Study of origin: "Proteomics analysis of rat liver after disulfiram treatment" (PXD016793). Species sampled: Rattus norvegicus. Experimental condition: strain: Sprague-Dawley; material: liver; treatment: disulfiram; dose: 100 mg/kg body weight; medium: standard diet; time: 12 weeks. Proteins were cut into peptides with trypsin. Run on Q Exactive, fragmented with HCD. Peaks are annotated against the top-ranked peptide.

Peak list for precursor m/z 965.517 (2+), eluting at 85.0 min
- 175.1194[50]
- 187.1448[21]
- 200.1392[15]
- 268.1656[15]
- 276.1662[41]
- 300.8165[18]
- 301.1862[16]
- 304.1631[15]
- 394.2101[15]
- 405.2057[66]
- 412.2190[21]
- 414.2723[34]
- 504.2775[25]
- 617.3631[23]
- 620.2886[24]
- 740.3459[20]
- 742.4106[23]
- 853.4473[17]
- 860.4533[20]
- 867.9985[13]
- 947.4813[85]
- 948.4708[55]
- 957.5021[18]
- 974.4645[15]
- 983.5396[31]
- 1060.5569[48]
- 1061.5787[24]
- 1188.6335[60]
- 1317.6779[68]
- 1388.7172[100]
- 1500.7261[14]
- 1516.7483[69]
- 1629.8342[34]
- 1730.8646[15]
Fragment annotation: y1 at 175.1194, b2 at 200.1392, b3 at 301.1862, y2 at 304.1631, y3 at 405.2057, b4 at 414.2723, y4 at 504.2775, y5 at 617.3631, b7 at 742.4106, b8-NH3 at 853.4473, y7 at 860.4533, y8 at 947.4813, b9 at 983.5396, y9 at 1060.5569, y10 at 1188.6335, y11 at 1317.6779, y12 at 1388.7172, y13 at 1516.7483, y14 at 1629.8342, y15 at 1730.8646
Candidate: KATLQAEQLSNELVTER 99%
PTMs: none
Explained intensity: 72%
Bond coverage: 14 of 16
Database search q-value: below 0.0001
From protein: Myosin-11 (Fragments) (Myh11, Q63862)
Residues: 1116-1132
Species: Rattus norvegicus
Neutral mass: 1929.019 Da
Residues the ladder does not order: K1-A2, N11-E12